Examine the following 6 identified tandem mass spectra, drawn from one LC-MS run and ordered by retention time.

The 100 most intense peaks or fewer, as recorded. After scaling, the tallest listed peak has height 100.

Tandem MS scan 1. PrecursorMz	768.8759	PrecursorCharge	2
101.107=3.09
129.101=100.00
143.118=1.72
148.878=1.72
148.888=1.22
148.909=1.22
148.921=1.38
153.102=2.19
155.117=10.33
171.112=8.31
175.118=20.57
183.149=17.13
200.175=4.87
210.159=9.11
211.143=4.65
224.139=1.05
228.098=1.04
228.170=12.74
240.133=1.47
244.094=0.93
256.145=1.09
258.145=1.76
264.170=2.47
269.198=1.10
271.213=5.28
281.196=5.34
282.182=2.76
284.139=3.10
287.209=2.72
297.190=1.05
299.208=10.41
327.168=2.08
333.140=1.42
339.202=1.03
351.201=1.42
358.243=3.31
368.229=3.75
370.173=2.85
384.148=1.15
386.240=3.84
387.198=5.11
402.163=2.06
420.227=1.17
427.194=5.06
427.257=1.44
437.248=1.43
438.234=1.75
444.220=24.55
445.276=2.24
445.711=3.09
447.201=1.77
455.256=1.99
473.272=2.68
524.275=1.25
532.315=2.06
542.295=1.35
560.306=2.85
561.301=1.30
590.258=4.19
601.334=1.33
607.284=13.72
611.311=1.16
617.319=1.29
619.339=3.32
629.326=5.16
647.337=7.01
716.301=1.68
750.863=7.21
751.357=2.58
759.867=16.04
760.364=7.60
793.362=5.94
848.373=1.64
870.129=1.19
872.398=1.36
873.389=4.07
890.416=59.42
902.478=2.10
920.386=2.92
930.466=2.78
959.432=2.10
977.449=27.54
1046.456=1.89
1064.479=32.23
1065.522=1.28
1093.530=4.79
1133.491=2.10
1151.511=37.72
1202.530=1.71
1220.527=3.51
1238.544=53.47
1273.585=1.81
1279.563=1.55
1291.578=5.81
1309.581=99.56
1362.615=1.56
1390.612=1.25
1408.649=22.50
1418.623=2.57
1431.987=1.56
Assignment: KVASSSSPWYGPDR (secure)
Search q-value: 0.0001; Taxon: Pisum sativum; Order not fixed by the main ion series: P12-D13
Fragment annotation: 175.118 y1+ | 387.198 y3+ | 444.220 y4+ | 607.284 y5+ | 793.362 y6+ | 890.416 y7+ | 445.711 y7++ | 977.449 y8+ | 1064.479 y9+ | 1151.511 y10+ | 1238.544 y11+ | 1309.581 y12+ | 1408.649 y13+ | 228.170 b2+ | 299.208 b3+ | 386.240 b4+ | 473.272 b5+ | 560.306 b6+ | 647.337 b7+ | 930.466 b9+ | 1093.530 b10+ | 370.173 y3-NH3+ | 427.194 y4-NH3+ | 590.258 y5-NH3+ | 872.398 y7-H2O+ | 873.389 y7-NH3+ | 959.432 y8-H2O+ | 1133.491 y10-H2O+ | 1220.527 y11-H2O+ | 1291.578 y12-H2O+ | 210.159 b2-H2O+ | 211.143 b2-NH3+ | 281.196 b3-H2O+ | 282.182 b3-NH3+ | 368.229 b4-H2O+ | 455.256 b5-H2O+ | 542.295 b6-H2O+ | 629.326 b7-H2O+ | 101.107 a1+ | 200.175 a2+ | 271.213 a3+ | 358.243 a4+ | 445.276 a5+ | 619.339 a7+ | 902.478 a9+ | 759.867 parent-H2O++ | 143.118 internal VA-CO | 171.112 internal VA | 240.133 internal VAS-H2O | 256.145 internal PW-CO | 258.145 internal VAS | 284.139 internal PW | 333.140 internal ASSS | 447.201 internal PWY | 716.301 internal PWYGPD | 760.364 parent-H2O++ isotope

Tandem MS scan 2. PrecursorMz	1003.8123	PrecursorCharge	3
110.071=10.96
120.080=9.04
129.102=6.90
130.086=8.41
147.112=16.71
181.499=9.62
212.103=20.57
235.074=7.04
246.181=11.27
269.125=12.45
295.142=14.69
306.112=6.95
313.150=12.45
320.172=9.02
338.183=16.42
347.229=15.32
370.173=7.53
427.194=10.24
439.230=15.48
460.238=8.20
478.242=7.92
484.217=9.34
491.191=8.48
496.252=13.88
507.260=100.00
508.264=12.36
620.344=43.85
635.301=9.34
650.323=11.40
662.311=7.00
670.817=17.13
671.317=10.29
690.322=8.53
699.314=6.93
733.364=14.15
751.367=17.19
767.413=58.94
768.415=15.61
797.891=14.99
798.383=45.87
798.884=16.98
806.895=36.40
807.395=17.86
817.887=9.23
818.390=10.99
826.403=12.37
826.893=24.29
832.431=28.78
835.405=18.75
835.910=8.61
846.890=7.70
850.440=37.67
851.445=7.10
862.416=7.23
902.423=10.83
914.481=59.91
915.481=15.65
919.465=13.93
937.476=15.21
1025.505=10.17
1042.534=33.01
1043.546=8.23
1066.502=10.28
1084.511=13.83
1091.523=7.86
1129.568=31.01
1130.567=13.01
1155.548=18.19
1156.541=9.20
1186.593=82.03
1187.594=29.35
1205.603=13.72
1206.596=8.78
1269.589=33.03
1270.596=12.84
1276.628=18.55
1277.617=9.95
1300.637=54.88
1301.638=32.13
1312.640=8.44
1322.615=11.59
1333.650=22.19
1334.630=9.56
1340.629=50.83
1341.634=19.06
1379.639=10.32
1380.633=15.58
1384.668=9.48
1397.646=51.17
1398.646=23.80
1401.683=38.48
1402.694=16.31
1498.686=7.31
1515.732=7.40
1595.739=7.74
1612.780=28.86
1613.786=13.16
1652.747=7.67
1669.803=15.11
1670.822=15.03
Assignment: LSHTGPGTVSM[Oxidation]ANAGPNTNGSQFFIC[Carbamidomethyl]TVK (secure)
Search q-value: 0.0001; Taxon: Pisum sativum; Order not fixed by the main ion series: L1-H3, P6-G7
Fragment annotation: 147.112 y1+ | 246.181 y2+ | 347.229 y3+ | 507.260 y4+ | 620.344 y5+ | 767.413 y6+ | 914.481 y7+ | 1042.534 y8+ | 1129.568 y9+ | 1186.593 y10+ | 1300.637 y11+ | 1401.683 y12+ | 1515.732 y13+ | 1612.780 y14+ | 806.895 y14++ | 1669.803 y15+ | 835.405 y15++ | 338.183 b3+ | 439.230 b4+ | 496.252 b5+ | 650.323 b7+ | 751.367 b8+ | 850.440 b9+ | 937.476 b10+ | 1084.511 b11+ | 1155.548 b12+ | 1269.589 b13+ | 635.301 b13++ | 1340.629 b14+ | 670.817 b14++ | 1397.646 b15+ | 129.102 y1-H2O+ | 130.086 y1-NH3+ | 1025.505 y8-NH3+ | 1384.668 y12-NH3+ | 797.891 y14-H2O++ | 798.383 y14-NH3++ | 826.403 y15-H2O++ | 826.893 y15-NH3++ | 862.416 y16-NH3++ | 320.172 b3-H2O+ | 478.242 b5-H2O+ | 733.364 b8-H2O+ | 832.431 b9-H2O+ | 919.465 b10-H2O+ | 460.238 b10-H2O++ | 1066.502 b11-H2O+ | 1276.628 b14-CH4SO+ | 1322.615 b14-H2O+ | 662.311 b14-NH3++ | 1333.650 b15-CH4SO+ | 1379.639 b15-H2O+ | 1380.633 b15-NH3+ | 690.322 b15-H2O++ | 846.890 b18-NH3++ | 1312.640 a14+ | 212.103 internal PN | 235.074 internal SM[Oxidation] | 269.125 internal GPN | 295.142 internal FF | 306.112 internal SM[Oxidation]A | 313.150 internal PNT | 370.173 internal GPNT | 427.194 internal PNTN | 484.217 internal PNTNG | 110.071 immonium H | 120.080 immonium F | 508.264 y4+ isotope | 671.317 b14++ isotope | 768.415 y6+ isotope | 798.884 y14-NH3++ isotope | 807.395 y14++ isotope | 835.910 y15++ isotope | 851.445 b9+ isotope | 915.481 y7+ isotope | 1043.546 y8+ isotope | 1130.567 y9+ isotope | 1156.541 b12+ isotope | 1187.594 y10+ isotope | 1270.596 b13+ isotope | 1301.638 y11+ isotope | 1341.634 b14+ isotope | 1398.646 b15+ isotope | 1402.694 y12+ isotope | 1613.786 y14+ isotope

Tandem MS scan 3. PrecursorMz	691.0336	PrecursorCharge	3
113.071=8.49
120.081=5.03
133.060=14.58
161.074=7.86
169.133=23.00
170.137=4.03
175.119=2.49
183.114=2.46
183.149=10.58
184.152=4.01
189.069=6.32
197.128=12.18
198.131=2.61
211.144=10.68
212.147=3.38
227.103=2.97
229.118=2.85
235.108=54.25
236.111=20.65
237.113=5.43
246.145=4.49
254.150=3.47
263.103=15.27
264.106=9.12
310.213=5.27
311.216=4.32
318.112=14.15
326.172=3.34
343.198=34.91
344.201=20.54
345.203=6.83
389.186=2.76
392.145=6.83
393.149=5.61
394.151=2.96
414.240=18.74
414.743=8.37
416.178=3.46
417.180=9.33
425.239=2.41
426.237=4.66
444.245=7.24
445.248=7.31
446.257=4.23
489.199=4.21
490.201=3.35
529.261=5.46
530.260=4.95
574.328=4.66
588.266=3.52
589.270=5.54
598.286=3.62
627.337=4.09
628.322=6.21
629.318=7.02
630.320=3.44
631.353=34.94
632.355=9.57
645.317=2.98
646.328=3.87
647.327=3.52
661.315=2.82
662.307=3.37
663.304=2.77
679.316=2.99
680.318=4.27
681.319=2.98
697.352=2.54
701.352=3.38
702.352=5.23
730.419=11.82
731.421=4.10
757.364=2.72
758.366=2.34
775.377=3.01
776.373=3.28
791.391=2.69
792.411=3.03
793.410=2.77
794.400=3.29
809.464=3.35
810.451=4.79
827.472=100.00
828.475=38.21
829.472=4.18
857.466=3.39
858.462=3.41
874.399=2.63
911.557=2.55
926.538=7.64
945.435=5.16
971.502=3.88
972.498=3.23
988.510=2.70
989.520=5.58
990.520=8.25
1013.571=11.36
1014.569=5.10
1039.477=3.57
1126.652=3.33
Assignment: GMEVIDTGAALSVPVGGATLGR (secure)
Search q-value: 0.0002; Taxon: Pisum sativum; Order not fixed by the main ion series: G1-M2, I5-A9, G17-G21
Fragment annotation: 175.119 y1+ | 574.328 y6+ | 631.353 y7+ | 730.419 y8+ | 827.472 y9+ | 414.240 y9++ | 926.538 y10+ | 1013.571 y11+ | 1126.652 y12+ | 189.069 b2+ | 318.112 b3+ | 417.180 b4+ | 874.399 b9+ | 945.435 b10+ | 809.464 y9-H2O+ | 810.451 y9-NH3+ | 161.074 a2+ | 389.186 a4+ | 254.150 internal PVG | 343.198 internal AALS | 414.743 y9++ isotope | 632.355 y7+ isotope | 731.421 y8+ isotope | 828.475 y9+ isotope | 829.472 y9+ 2nd isotope | 1014.569 y11+ isotope

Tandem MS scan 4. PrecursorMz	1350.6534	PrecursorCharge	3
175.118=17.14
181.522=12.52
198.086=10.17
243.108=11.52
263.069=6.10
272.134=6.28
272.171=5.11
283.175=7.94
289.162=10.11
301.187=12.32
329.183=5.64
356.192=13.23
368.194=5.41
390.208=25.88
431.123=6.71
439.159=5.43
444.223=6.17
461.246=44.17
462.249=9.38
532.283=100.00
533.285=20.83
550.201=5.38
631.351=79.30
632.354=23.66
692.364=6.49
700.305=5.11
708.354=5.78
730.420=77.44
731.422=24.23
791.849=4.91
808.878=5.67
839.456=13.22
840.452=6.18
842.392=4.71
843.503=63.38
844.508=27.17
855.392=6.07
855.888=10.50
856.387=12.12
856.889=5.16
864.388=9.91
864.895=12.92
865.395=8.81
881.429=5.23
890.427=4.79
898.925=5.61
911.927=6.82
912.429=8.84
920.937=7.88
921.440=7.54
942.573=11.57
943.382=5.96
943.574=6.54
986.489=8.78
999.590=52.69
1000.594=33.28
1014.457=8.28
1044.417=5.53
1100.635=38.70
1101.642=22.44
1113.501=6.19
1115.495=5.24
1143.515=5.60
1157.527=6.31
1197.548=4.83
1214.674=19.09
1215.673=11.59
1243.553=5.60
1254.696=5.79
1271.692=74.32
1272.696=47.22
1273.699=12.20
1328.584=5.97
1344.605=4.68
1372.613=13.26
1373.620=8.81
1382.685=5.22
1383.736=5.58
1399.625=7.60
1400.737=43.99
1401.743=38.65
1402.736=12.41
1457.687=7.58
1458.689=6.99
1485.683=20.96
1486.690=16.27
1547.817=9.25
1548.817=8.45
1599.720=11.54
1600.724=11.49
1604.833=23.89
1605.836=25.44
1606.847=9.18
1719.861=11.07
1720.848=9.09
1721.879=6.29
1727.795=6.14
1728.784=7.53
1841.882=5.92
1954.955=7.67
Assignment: GTGIGGGNDEREQTLNQLLTEM[Oxidation]DGFEGNTGVIVVAATNR (secure)
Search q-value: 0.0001; Taxon: Pisum sativum; Order not fixed by the main ion series: G1-I4, G5-R11, Q13-T14, L19-M22
Fragment annotation: 175.118 y1+ | 289.162 y2+ | 390.208 y3+ | 461.246 y4+ | 532.283 y5+ | 631.351 y6+ | 730.420 y7+ | 843.503 y8+ | 942.573 y9+ | 999.590 y10+ | 1100.635 y11+ | 1214.674 y12+ | 1271.692 y13+ | 1400.737 y14+ | 1547.817 y15+ | 1604.833 y16+ | 1719.861 y17+ | 329.183 b4+ | 1014.457 b11+ | 1143.515 b12+ | 1372.613 b14+ | 1485.683 b15+ | 1599.720 b16+ | 1727.795 b17+ | 864.388 b17++ | 920.937 b18++ | 272.134 y2-NH3+ | 444.223 y4-NH3+ | 1254.696 y13-NH3+ | 1383.736 y14-NH3+ | 692.364 y14-NH3++ | 198.086 b3-H2O+ | 368.194 b5-H2O+ | 791.849 b16-NH3++ | 855.392 b17-H2O++ | 855.888 b17-NH3++ | 911.927 b18-H2O++ | 912.429 b18-NH3++ | 1157.527 b22-NH3++ | 1243.553 b24-NH3++ | 301.187 a4+ | 1344.605 a14+ | 1457.687 a15+ | 243.108 internal NQ | 263.069 internal M[Oxidation]D | 356.192 internal LNQ | 462.249 y4+ isotope | 533.285 y5+ isotope | 632.354 y6+ isotope | 731.422 y7+ isotope | 844.508 y8+ isotope | 856.387 b17-NH3++ isotope | 856.889 b17-NH3++ 2nd isotope | 864.895 b17++ isotope | 865.395 b17++ 2nd isotope | 921.440 b18++ isotope | 943.574 y9+ isotope | 1000.594 y10+ isotope | 1101.642 y11+ isotope | 1215.673 y12+ isotope | 1272.696 y13+ isotope | 1273.699 y13+ 2nd isotope | 1373.620 b14+ isotope | 1401.743 y14+ isotope | 1402.736 y14+ 2nd isotope | 1458.689 a15+ isotope | 1486.690 b15+ isotope | 1548.817 y15+ isotope | 1600.724 b16+ isotope | 1605.836 y16+ isotope | 1606.847 y16+ 2nd isotope | 1728.784 b17+ isotope

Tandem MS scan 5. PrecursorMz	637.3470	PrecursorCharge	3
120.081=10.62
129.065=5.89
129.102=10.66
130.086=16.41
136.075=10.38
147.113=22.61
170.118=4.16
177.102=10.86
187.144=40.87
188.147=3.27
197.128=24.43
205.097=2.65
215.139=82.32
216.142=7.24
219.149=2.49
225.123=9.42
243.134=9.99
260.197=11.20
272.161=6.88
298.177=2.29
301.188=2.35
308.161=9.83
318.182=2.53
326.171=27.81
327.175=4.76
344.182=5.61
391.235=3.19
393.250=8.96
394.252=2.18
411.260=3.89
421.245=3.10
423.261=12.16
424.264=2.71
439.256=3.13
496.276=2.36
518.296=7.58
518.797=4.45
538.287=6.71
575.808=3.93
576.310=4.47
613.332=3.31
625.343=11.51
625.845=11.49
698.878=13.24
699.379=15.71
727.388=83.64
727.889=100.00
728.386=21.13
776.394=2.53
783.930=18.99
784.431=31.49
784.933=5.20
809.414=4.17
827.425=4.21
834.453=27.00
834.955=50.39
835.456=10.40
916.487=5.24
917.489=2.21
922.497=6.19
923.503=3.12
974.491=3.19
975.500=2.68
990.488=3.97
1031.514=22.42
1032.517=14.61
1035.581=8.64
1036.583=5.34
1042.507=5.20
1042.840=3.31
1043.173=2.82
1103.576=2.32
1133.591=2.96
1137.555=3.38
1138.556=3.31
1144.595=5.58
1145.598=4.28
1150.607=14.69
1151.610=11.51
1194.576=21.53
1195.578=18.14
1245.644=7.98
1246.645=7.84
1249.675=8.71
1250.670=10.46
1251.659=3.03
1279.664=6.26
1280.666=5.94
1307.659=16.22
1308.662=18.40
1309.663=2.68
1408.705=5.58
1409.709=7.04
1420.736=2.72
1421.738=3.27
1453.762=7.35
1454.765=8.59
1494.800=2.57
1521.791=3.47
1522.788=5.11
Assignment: EITLGFVDLLRDDYIK (secure)
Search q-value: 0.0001; Order not fixed by the main ion series: E1-I2, R11-D12
Fragment annotation: 147.113 y1+ | 260.197 y2+ | 423.261 y3+ | 538.287 y4+ | 809.414 y6+ | 922.497 y7+ | 1035.581 y8+ | 518.296 y8++ | 1150.607 y9+ | 575.808 y9++ | 1249.675 y10+ | 625.343 y10++ | 698.878 y11++ | 1453.762 y12+ | 727.388 y12++ | 783.930 y13++ | 834.453 y14++ | 243.134 b2+ | 344.182 b3+ | 129.102 y1-H2O+ | 130.086 y1-NH3+ | 1133.591 y9-NH3+ | 225.123 b2-H2O+ | 326.171 b3-H2O+ | 439.256 b4-H2O+ | 496.276 b5-H2O+ | 215.139 a2+ | 177.102 internal GF-CO | 205.097 internal GF | 272.161 internal TLG | 318.182 internal LGF | 120.081 immonium F | 136.075 immonium Y | 216.142 a2+ isotope | 327.175 b3-H2O+ isotope | 424.264 y3+ isotope | 518.797 y8++ isotope | 576.310 y9++ isotope | 625.845 y10++ isotope | 699.379 y11++ isotope | 727.889 y12++ isotope | 728.386 y12++ 2nd isotope | 784.431 y13++ isotope | 784.933 y13++ 2nd isotope | 834.955 y14++ isotope | 835.456 y14++ 2nd isotope | 923.503 y7+ isotope | 1036.583 y8+ isotope | 1151.610 y9+ isotope | 1250.670 y10+ isotope | 1454.765 y12+ isotope

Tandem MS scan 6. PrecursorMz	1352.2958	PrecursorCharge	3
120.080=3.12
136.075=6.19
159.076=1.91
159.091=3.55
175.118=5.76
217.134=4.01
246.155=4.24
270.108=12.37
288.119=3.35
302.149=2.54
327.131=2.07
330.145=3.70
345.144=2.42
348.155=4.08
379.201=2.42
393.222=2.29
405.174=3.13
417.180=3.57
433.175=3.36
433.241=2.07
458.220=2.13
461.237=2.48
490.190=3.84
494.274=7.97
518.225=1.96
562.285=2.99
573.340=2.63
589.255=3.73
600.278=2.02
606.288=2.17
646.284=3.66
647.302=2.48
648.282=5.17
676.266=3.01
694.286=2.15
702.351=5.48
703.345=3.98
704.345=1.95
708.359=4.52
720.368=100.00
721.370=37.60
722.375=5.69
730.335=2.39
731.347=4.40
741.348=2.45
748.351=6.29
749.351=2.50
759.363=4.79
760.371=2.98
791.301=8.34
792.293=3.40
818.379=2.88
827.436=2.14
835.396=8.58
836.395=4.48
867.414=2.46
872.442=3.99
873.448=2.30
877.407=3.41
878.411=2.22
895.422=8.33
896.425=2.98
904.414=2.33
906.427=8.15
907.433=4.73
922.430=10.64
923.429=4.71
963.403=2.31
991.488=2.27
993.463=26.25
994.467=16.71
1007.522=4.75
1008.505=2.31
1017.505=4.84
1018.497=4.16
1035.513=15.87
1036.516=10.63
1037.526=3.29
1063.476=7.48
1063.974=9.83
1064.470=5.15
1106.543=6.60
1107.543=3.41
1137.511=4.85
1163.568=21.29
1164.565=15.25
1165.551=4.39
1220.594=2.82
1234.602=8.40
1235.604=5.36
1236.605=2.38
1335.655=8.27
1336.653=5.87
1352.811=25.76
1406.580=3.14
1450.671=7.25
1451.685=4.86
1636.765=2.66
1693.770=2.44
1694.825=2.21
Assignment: YLGPFSEQIPSYLTGEFPGDYGWDTAGLSADPETFAR (secure)
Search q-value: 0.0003; Order not fixed by the main ion series: Y1-Q8, P10-F17, P18-Y21, P32-E33
Fragment annotation: 175.118 y1+ | 246.155 y2+ | 393.222 y3+ | 494.274 y4+ | 720.368 y6+ | 835.396 y7+ | 906.427 y8+ | 993.463 y9+ | 1106.543 y10+ | 1163.568 y11+ | 1234.602 y12+ | 1335.655 y13+ | 1450.671 y14+ | 1636.765 y15+ | 1693.770 y16+ | 1063.476 y20++ | 922.430 b8+ | 1035.513 b9+ | 606.288 y5-NH3+ | 702.351 y6-H2O+ | 703.345 y6-NH3+ | 818.379 y7-NH3+ | 904.414 b8-H2O+ | 1017.505 b9-H2O+ | 1007.522 a9+ | 159.076 internal TG | 270.108 internal PGD | 288.119 internal TGE | 302.149 internal GPF | 330.145 internal PSY-H2O | 348.155 internal PSY | 433.175 internal PGDY | 461.237 internal IPSY | 490.190 internal PGDYG | 562.285 internal PSYLT | 120.080 immonium F | 136.075 immonium Y | 159.091 immonium W | 704.345 y6-NH3+ isotope | 721.370 y6+ isotope | 722.375 y6+ 2nd isotope | 836.395 y7+ isotope | 907.433 y8+ isotope | 923.429 b8+ isotope | 994.467 y9+ isotope | 1036.516 b9+ isotope | 1037.526 b9+ 2nd isotope | 1063.974 y20++ isotope | 1064.470 y20++ 2nd isotope | 1107.543 y10+ isotope | 1164.565 y11+ isotope | 1235.604 y12+ isotope | 1236.605 y12+ 2nd isotope | 1336.653 y13+ isotope | 1451.685 y14+ isotope

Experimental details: Source species: Lathyrus oleraceus. Conditions of this sample: material: chloroplast membrane fraction; extract: sucrose gradient membrane fraction, in-gel tryptic digest. Proteins were subjected to digestion with trypsin. Data were collected on Orbitrap Eclipse.